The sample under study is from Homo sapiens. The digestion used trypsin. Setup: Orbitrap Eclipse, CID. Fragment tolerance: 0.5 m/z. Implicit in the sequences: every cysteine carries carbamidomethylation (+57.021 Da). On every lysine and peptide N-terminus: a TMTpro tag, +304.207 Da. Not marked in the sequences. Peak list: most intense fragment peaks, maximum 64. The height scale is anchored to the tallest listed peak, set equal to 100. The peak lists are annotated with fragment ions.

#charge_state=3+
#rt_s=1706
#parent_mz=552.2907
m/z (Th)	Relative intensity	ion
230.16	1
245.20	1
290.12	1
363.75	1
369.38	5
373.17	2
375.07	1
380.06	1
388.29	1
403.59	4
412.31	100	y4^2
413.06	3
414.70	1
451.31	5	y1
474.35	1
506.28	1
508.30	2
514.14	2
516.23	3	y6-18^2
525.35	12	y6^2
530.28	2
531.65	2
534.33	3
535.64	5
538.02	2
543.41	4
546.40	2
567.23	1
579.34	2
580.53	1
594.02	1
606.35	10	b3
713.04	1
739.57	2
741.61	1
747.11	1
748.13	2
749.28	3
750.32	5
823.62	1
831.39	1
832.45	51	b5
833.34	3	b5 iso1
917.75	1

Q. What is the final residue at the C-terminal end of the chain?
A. Lysine, symbol K.

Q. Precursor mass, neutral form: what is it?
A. (m/z − 1.00728) × 3 = 1653.850 Da.

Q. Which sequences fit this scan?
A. DGEPEPM[Oxidation]QK - good, 95%